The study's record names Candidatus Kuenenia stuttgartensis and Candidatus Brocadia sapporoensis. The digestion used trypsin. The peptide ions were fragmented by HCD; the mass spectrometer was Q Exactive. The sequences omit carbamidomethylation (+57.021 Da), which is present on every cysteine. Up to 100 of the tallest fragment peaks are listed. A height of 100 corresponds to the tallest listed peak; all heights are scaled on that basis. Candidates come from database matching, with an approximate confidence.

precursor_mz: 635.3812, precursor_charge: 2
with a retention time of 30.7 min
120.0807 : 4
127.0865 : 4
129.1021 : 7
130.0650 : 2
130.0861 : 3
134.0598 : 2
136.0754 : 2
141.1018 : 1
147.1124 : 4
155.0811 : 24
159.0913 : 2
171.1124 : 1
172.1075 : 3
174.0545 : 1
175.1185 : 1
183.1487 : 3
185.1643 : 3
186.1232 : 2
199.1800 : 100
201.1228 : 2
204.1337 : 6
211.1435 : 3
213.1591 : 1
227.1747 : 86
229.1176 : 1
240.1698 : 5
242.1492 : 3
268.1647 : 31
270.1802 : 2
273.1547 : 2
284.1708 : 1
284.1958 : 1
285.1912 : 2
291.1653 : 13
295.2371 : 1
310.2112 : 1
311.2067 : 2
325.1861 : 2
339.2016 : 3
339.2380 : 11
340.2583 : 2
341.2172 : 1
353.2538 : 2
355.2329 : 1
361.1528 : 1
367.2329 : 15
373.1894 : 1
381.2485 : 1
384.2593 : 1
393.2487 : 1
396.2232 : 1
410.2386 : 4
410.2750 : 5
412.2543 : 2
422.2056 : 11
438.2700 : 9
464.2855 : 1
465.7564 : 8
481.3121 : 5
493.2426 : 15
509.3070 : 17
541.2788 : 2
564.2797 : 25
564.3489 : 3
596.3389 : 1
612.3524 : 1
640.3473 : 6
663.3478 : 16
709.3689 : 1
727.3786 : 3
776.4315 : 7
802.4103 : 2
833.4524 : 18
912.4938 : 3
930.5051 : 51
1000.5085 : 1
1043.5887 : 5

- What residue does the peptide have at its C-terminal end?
  Lysine (K)

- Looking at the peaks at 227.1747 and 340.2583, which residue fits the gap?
  The two peaks differ by 113.0836; this matches leucine or isoleucine (L/I), residue mass 113.0841.

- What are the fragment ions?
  {"y1": 147.1124, "y2": 204.1337, "y3": 291.1653, "y4": 422.2056, "y5": 493.2426, "y6": 564.2797, "y7": 663.3478, "y8": 776.4315, "y9": 833.4524, "y10": 930.5051, "y10²⁺": 465.7564, "y11": 1043.5887, "b2": 227.1747, "b3": 340.2583, "y1-H2O": 129.1021, "y1-NH3": 130.0861, "y2-H2O": 186.1232, "y3-H2O": 273.1547, "y10-H2O": 912.4938, "a2": 199.1800, "internal PG-CO": 127.0865, "internal PG": 155.0811, "internal GL": 171.1124, "internal IP-CO": 183.1487, "internal LV-CO": 185.1643, "internal IP": 211.1435, "internal LV": 213.1591, "internal VAA": 242.1492, "internal IPG": 268.1647, "internal GLV": 270.1802, "internal LVA": 284.1958, "internal GLVA": 341.2172, "internal LVAA": 355.2329, "internal AAMS": 361.1528, "internal PGLV": 367.2329, "internal VAAM": 373.1894, "internal IIPG": 381.2485, "internal PGLVA": 438.2700, "internal PGLVAA": 509.3070}

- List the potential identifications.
  LIIPGLVAAMSGK
ID confidence: 0.99

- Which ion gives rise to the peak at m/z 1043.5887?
  The ion observed at m/z 1043.5887 is y11. It represents the last 11 residues (IPGLVAAMSGK), charge 1+.

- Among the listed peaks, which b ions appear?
  b2 and b3.

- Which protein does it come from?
  Corrinoid/iron-sulfur protein large subunit (acsC_1, A0A2C9CDH8, Kuenenia stuttgartiensis), residues 405 to 417; it is shared, with other genes numbering 1.

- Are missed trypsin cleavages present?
  None present.